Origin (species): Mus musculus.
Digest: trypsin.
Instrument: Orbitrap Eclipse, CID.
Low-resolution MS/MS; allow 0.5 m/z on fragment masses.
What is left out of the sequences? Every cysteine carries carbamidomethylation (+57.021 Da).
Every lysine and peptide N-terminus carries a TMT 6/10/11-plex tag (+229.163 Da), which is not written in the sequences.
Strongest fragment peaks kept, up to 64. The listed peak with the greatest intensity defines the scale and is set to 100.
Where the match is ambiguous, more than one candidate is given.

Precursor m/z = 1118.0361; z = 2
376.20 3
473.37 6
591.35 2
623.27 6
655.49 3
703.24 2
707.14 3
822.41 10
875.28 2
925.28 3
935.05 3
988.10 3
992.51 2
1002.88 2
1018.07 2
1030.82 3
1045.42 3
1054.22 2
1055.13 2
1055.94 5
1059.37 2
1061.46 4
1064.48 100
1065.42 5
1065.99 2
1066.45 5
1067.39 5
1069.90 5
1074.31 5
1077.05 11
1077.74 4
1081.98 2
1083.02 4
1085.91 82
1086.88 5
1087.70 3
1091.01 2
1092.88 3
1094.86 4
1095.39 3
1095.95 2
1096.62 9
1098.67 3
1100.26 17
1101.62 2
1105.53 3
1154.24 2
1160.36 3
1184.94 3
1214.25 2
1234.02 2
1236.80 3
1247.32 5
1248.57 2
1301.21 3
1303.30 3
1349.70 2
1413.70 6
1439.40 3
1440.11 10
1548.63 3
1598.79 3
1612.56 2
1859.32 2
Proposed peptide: NFTDDLGLSM[Oxidation]TGDSCK
Confidence in the match: high
Modified residues: oxidation on M10
Theoretical neutral mass: 2234.0601 Da
Error: -1.1 ppm
Bond coverage: 5 of 15
Neutral mass: 2234.058 Da
Identified fragments: 376.20 y1+; 623.27 y3+; 1413.70 y11+; 822.41 b5+; 992.51 b7+; 1105.53 b8+; 1612.56 b13+; 473.37 b2-H2O+